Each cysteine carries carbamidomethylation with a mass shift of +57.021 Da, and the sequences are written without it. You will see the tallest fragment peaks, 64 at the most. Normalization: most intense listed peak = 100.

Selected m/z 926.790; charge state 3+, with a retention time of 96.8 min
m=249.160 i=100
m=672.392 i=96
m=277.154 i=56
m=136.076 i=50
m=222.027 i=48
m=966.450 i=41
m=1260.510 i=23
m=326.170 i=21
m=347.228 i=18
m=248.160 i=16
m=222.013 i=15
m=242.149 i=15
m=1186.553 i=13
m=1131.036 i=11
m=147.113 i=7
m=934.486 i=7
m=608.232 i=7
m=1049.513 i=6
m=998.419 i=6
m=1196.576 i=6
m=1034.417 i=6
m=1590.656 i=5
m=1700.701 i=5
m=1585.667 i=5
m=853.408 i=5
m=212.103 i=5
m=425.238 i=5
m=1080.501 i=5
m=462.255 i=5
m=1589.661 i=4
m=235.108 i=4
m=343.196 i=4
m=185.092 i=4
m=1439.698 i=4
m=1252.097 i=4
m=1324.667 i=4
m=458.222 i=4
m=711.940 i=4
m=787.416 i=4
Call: LYIQTLDPEHEDKFDFDPLDVTK (0.99)
Calculated mass: 2777.3436 Da; Bonds covered: 16 of 22; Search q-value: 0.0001; Organism: Cajanus cajan; Neutral mass: 2777.348 Da; Order not shown by the fragments: L1-Y2, I3-Q4, L6-D7, P8-E9, H10-E11, P18-L19
What each peak is: y1 = 147.113 | y2 = 248.160 | y3 = 347.228 | y4 = 462.255 | y6 = 672.392 | y7 = 787.416 | y8 = 934.486 | y9 = 1049.513 | y10 = 1196.576 | y11 = 1324.667 | y12 = 1439.698 | y14++ = 853.408 | y16++ = 966.450 | y18++ = 1080.501 | y19++ = 1131.036 | b2 = 277.154 | y20-NH3++ = 1186.553 | a2 = 249.160 | int IQ = 242.149 | int LDP = 326.170 | int IQT = 343.196 | int PLDV = 425.238 | int QTLD = 458.222 | int PEHED = 608.232 | immonium Y = 136.076

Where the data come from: Sample from Cajanus cajan. Leaf protein extraction, FASP digestion with trypsin, C18 stage-tip cleanup, LC-MS/MS on Q Exactive HF. Conditions of this sample: material: leaf. Protease for the digest: trypsin. The experiment used Q Exactive HF as its mass spectrometer.